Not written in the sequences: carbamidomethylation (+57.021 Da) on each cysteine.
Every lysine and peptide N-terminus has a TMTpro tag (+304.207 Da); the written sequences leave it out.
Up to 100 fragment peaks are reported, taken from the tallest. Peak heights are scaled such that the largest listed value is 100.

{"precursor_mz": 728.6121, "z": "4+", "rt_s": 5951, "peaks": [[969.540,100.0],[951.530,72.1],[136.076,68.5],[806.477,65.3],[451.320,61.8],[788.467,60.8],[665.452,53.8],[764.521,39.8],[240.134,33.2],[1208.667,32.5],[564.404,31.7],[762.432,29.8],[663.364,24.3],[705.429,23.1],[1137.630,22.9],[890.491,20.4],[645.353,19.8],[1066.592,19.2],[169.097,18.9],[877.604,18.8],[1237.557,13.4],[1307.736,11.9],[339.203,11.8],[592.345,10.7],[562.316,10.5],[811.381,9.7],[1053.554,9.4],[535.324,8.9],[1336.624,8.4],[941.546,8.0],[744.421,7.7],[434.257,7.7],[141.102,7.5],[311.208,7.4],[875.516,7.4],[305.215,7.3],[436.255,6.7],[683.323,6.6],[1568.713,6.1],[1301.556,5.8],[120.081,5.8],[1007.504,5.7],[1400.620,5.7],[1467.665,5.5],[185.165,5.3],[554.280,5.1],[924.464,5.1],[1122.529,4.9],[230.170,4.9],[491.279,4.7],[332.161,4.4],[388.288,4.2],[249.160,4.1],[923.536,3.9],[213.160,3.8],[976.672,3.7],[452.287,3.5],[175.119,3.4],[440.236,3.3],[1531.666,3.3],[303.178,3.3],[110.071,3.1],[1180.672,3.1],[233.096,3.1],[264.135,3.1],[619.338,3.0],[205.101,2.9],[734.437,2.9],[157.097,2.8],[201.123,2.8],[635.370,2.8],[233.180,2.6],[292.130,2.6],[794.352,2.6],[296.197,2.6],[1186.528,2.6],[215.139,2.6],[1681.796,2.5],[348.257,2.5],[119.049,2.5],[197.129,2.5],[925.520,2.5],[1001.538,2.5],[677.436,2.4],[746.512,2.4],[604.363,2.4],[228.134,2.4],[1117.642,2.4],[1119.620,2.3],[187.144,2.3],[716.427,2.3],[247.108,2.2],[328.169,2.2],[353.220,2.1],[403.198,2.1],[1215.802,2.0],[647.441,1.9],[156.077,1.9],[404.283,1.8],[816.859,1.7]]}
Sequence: EQTVQYILTMVDDM(+15.99)LQENHQR (0.99)
Modifications: oxidation on M14; Molecular formula: C117[13C]7H200N32[15N]2O42S2; Share of listed intensity explained: 27%; Bonds covered: 18 of 20; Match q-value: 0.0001; Source protein: V-type proton ATPase subunit H (Atp6v1h, A0A8I5ZWI2); Position in protein: 87-107; Organism: Rattus norvegicus
Marked peaks: 136.076 (immonium Y), 762.432 (b4), 663.364 (b3), 890.491 (b5), 645.353 (b3-H2O), 1237.557 (y10-CH4SO), 562.316 (b2), 811.381 (y6), 1053.554 (b6), 1336.624 (y11-CH4SO), 744.421 (b4-H2O), 434.257 (b1), 305.215 (cleaved tag), 683.323 (y5), 1568.713 (y13-CH4SO), 1301.556 (y10), 1007.504 (y8-CH4SO), 1400.620 (y11), 1467.665 (y12-CH4SO), 554.280 (y4), 924.464 (y7), 1122.529 (y9-CH4SO), 175.119 (y1), 440.236 (y3), 1531.666 (y12), 303.178 (y2), 110.071 (immonium H), 734.437 (a4), 635.370 (a3), 794.352 (y6-NH3), 1186.528 (y9), 1681.796 (y14-CH4SO), 816.859 (y13^2)

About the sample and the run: The analysed material came from Rattus norvegicus. Experimental condition: material: hippocampus; time: aged (70 weeks old at start); tmt mix: ethanol gavage and water gavage rats; fraction: 3. Protein cleavage by trypsin. Note that the instrument was Q Exactive HF.